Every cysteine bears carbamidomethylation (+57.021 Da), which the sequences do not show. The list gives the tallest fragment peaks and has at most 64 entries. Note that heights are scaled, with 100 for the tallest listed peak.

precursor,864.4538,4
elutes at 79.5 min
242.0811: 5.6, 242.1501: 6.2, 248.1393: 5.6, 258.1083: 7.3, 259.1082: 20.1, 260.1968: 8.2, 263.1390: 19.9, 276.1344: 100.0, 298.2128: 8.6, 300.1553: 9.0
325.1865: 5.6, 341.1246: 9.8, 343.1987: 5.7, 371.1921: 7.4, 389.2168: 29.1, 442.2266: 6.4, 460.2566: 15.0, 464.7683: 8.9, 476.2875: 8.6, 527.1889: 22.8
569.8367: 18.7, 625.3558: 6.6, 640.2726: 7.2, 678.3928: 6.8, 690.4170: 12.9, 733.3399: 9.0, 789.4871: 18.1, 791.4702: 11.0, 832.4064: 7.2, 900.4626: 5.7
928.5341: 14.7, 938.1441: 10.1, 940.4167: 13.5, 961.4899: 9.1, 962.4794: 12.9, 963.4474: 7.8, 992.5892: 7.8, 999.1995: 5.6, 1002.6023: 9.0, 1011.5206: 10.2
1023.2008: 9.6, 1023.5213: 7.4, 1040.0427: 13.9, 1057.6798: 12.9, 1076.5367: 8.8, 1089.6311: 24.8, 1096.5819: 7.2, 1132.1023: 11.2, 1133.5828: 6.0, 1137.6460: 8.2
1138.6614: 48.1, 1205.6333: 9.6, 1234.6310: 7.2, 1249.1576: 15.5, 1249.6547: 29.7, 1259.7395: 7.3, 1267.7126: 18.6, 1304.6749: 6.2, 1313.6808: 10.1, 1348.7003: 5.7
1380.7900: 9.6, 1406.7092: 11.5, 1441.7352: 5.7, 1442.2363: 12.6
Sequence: FQLALADAQSFALGHDNQFIEPIHLMSSLLK
Match confidence: confident
Next best: none
Modified residues: none
Monoisotopic mass: 3453.7755 Da
Precursor mass error: +3.1 ppm
Explained intensity: 60%
Cleavages seen: 18 of 30
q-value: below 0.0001
From protein: Chaperone protein ClpB (clpB, Q7N788)
Order not fixed by the main ion series: F1-Q2, A6-D7, A8-Q9, H15-F19, P22-I23, M26-L29, L30-K31
What each peak is:
260.20: y2
678.39: y6
791.47: y7
928.53: y8
464.77: y8(2+)
1138.66: y10
569.84: y10(2+)
1267.71: y11
1380.79: y12
1011.52: y17(2+)
1040.04: y18(2+)
1096.58: y19(2+)
1132.10: y20(2+)
1205.63: y21(2+)
1249.16: y22(2+)
1348.70: y24(2+)
1441.74: y26(2+)
961.49: y26(3+)
276.13: b2
389.22: b3
460.26: b4
625.36: y11-H2O(2+)
1304.67: y23-NH3(2+)
259.11: b2-NH3
248.14: a2
242.15: int. QL
258.11: int. ADA
298.21: int. LAL
300.16: int. LAD
371.19: int. ALAD
1249.65: y22(2+) isotope
1442.24: y26(2+) isotope

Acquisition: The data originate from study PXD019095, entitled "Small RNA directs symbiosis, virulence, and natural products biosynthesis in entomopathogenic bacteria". In terms of species, the sample is from Photorhabdus laumondii. Digestion: trypsin. Mass spectrometer used: Q Exactive.